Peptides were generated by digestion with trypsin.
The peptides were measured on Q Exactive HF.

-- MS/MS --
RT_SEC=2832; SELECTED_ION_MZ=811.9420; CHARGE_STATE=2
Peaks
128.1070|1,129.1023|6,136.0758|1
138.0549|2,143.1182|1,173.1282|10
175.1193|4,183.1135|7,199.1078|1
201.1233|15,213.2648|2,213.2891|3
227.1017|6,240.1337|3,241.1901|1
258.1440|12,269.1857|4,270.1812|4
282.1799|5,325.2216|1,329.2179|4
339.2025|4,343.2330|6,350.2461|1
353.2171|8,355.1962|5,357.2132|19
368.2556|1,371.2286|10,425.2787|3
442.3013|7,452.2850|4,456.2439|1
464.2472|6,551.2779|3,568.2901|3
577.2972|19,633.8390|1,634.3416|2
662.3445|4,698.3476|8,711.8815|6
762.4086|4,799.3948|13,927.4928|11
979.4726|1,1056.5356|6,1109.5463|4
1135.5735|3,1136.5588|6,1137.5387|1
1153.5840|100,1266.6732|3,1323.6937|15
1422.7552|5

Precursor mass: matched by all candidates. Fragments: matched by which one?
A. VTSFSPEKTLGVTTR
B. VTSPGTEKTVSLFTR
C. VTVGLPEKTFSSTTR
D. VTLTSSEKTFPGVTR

C = VTVGLPEKTFSSTTR. Totals of matched b and y ions: 5 for A, 5 for B, 18 for C and 5 for D.

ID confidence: 0.99
Annotation: 173.1282 is a2 | 175.1193 is y1 | 183.1135 is b2-H2O | 199.1078 is internal PE-CO | 201.1233 is b2 | 227.1017 is internal PE | 240.1337 is internal EK-H2O | 258.1440 is internal EK | 270.1812 is internal VGL | 282.1799 is b3-H2O | 329.2179 is a4 | 339.2025 is b4-H2O | 355.1962 is internal PEK | 357.2132 is b4 | 371.2286 is internal TVGL | 452.2850 is b5-H2O | 456.2439 is internal PEKT | 464.2472 is y4 | 551.2779 is y5 | 568.2901 is y10-H2O++ | 577.2972 is y10++ | 633.8390 is y11++ | 634.3416 is y11++ iso1 | 662.3445 is y12++ | 698.3476 is y6 | 711.8815 is y13++ | 762.4086 is y14++ | 799.3948 is y7 | 927.4928 is y8 | 1056.5356 is y9 | 1135.5735 is y10-H2O | 1136.5588 is y10-NH3 | 1153.5840 is y10 | 1266.6732 is y11 | 1323.6937 is y12 | 1422.7552 is y13